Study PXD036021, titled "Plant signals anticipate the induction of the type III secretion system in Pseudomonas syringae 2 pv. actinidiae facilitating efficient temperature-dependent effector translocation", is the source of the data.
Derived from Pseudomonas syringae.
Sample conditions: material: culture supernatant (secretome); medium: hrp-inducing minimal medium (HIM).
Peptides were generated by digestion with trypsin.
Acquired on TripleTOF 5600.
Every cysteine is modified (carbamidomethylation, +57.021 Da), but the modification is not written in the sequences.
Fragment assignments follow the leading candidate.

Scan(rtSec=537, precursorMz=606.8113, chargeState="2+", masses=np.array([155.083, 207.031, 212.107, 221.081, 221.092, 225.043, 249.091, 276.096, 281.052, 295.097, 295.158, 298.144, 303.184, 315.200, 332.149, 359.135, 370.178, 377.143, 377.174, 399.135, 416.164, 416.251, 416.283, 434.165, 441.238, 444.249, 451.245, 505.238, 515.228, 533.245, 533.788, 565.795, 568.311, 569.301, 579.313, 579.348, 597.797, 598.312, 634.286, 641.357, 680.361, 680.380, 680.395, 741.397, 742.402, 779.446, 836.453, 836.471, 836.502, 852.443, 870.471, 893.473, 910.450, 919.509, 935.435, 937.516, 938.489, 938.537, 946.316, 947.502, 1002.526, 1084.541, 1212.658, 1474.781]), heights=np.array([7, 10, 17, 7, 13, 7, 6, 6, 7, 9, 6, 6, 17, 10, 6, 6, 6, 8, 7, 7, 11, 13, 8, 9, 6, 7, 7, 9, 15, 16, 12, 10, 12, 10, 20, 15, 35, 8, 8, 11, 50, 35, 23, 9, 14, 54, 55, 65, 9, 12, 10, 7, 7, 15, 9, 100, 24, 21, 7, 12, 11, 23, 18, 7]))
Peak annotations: 579.313 (y4+) | 680.380 (y5+ +T) | 779.446 (y6+ +V) | 836.471 (y7+ +G) | 937.516 (y8+ +T) | 1084.541 (y9+ +M(+15.99)) | 276.096 (b3+ +GAM(+15.99)) | 377.143 (b4+ +T) | 434.165 (b5+ +G) | 533.245 (b6+ +V) | 634.286 (b7+ +T) | 910.450 (b9+ +YI) | 919.509 (y8-H2O+) | 359.135 (b4-H2O+) | 416.164 (b5-H2O+) | 515.228 (b6-H2O+) | 597.797 (p-H2O++) | 249.091 (M(+15.99)T internal)
Hits:
#1 GAM(+15.99)TGVTYIQR (prob. 90%)
Modifications: oxidation on M3
Elemental formula: C51H85N15O17S
Theoretical neutral mass: 1211.5969 Da
Mass error: +9.2 ppm
Share of listed intensity explained: 43%
Measured neutral mass: 1211.608 Da
Stretches of unproven order: G1-A2, Y8-I9, Q10-R11